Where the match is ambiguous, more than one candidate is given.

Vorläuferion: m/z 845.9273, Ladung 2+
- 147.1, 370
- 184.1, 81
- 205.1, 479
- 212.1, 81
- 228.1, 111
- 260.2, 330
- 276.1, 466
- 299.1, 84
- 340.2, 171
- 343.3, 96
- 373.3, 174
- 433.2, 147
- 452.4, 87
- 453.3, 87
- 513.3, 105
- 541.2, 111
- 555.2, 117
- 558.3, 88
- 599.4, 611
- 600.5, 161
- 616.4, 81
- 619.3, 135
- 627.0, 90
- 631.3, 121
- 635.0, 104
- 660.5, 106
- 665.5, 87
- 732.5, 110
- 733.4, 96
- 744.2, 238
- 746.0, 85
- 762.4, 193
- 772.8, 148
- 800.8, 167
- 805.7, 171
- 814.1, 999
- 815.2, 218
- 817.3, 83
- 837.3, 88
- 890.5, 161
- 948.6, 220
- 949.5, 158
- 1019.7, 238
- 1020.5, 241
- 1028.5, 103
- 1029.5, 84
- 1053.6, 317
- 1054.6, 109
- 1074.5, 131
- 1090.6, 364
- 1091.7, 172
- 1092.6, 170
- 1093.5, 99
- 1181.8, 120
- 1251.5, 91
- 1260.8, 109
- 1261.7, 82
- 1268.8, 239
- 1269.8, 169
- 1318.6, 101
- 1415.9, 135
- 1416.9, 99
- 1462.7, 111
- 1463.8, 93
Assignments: y5+ at 599.4 | b2+ at 205.1 | b3+ at 276.1 | y1+ at 147.1 | y2+ at 260.2 | y8+ at 1053.6 | y10+ at 1268.8 | y12++ at 744.2 | y6+ at 762.4 | y3+ at 373.3 | y10+ 13C at 1269.8 | y7+ at 890.5 | y5+ 13C at 600.5 | b9-H2O+ at 1074.5 | y8+ 13C at 1054.6 | y10++ at 635.0 | b11+ at 1318.6
Best hit: M[+15.9949]GAFSQYKYPEILK
Assignment confidence: near certain, 99%
Modifications: oxidation on M1
Elemental formula: C79H119N17O22S
Explained intensity: 39%
Precursor neutral mass: 1689.840 Da

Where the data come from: Conditions of this sample: organism: Ruminiclostridium cellulolyticum + Desulfovibrio vulgaris + Methanospirillum hungatei + Methanosaeta concilii; strain: H10 + Hildenborough + JF-1 + GP6; material: cells (quad-culture cell pellet); medium: modified VM medium with 10 g/L cellulose. The peptides come from proteins digested with trypsin. The instrument was LTQ Orbitrap Elite, and the fragmentation method was HCD. Fragment masses are of low resolution, good to about 0.5 m/z.